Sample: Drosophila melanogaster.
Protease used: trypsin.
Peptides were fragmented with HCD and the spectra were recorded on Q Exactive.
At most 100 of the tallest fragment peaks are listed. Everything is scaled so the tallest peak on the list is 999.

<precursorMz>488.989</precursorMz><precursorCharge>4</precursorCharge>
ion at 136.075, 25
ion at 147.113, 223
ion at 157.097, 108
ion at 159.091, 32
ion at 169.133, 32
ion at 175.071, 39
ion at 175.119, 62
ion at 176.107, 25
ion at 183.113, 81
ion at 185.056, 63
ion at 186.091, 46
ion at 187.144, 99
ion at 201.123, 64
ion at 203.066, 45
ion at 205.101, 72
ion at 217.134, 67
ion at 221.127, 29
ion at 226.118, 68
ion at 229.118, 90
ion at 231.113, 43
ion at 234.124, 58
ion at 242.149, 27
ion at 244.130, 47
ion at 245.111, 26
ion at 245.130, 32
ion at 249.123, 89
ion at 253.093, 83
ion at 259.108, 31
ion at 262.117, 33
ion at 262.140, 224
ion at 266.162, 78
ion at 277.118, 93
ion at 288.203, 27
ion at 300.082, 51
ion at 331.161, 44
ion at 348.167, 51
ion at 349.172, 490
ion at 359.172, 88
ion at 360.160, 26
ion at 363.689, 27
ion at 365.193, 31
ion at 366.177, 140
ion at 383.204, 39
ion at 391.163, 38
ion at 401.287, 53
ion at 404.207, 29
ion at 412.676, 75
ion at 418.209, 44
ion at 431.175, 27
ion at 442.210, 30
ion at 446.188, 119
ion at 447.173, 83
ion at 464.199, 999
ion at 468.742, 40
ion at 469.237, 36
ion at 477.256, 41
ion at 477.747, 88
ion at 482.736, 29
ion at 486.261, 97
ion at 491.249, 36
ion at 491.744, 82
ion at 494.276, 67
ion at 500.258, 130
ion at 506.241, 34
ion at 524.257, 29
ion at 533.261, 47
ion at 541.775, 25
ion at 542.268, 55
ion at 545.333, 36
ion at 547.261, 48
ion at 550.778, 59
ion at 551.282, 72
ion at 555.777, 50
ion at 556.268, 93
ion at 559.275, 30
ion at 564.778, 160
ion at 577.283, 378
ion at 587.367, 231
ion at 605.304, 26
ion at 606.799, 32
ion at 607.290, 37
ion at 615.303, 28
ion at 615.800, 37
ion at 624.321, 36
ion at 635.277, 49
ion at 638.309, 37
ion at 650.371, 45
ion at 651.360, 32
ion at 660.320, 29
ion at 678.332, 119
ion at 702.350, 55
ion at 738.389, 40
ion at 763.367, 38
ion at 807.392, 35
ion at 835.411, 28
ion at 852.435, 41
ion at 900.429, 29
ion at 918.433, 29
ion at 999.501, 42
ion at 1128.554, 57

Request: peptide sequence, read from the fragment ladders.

The uncharged mass of the precursor at m/z 488.989 (4+) is 1951.927 Da.

y series (read from the C-terminus; start 19.018, water plus a proton):
y1 147.113: +128.095 = K
y2 262.140: +115.027 = D
y3 349.172: +87.032 = S
y4 464.199: +115.027 = D
y5 577.283: +113.084 = L/I
y6 678.332: +101.049 = T
Intact peptide (MH+) less the final y ion: 1274.60 = an open gap

b series, reading in from the N-terminus, initial value a proton (1.007):
b2 229.118: +228.111 = a gap that could be D + L/I, or E + V, or M + P
b3 366.177: +137.059 = H
b4 494.276: +128.099 = K
b6 738.389: +244.113 = a gap that could be F + P, or L/I + M
b7 852.435: +114.046 = N
b8 999.501: +147.066 = F
b9 1128.554: +129.053 = E

Between the cleavages of b 1128.554 and y 678.332, by the precursor mass: 147.06 = F

The steps fix {228.111}HK{244.113}NFEFTLDSDK, where a mass stands for residues that they leave open. Mass does not tell L from I, so L stands for either.

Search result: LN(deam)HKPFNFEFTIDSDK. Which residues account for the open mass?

LN(deam) weighs 228.111, for the gap of 228.111.
PF weighs 244.121, for the gap of 244.113.
Its calculated mass is 1951.932 Da, and the precursor gives 1951.927.

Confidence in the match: 95%
Interpreted peaks: 147.113 -> y(1), 175.071 -> internal DS-CO, 185.056 -> internal DS-H2O, 201.123 -> a(2), 203.066 -> internal DS, 217.134 -> internal PF-CO, 221.127 -> internal FT-CO, 229.118 -> b(2), 231.113 -> internal FT-H2O, 234.124 -> internal FN-CO, 244.130 -> y(2)-H2O, 245.111 -> y(2)-NH3, 245.130 -> internal PF, 249.123 -> internal FT, 253.093 -> internal N(deam)H, 259.108 -> internal FE-H2O, 262.117 -> internal FN, 262.140 -> y(2), 266.162 -> internal HK, 277.118 -> internal FE, 331.161 -> y(3)-H2O, 348.167 -> b(3)-H2O, 349.172 -> y(3), 359.172 -> internal PFN, 366.177 -> b(3), 391.163 -> internal NFE, 418.209 -> b(7)-NH3²⁺, 431.175 -> internal IDSD, 446.188 -> y(4)-H2O, 447.173 -> y(4)-NH3, 464.199 -> y(4), 491.249 -> b(8)-H2O²⁺, 491.744 -> b(8)-NH3²⁺, 494.276 -> b(4), 500.258 -> b(8)²⁺, 506.241 -> internal PFNF, 555.777 -> b(9)-H2O²⁺, 556.268 -> b(9)-NH3²⁺, 559.275 -> y(5)-H2O, 564.778 -> b(9)²⁺, 577.283 -> y(5), 638.309 -> b(10)²⁺, 660.320 -> y(6)-H2O, 678.332 -> y(6), 738.389 -> b(6), 807.392 -> y(7)-H2O, 835.411 -> b(7)-NH3, 852.435 -> b(7), 999.501 -> b(8), 1128.554 -> b(9)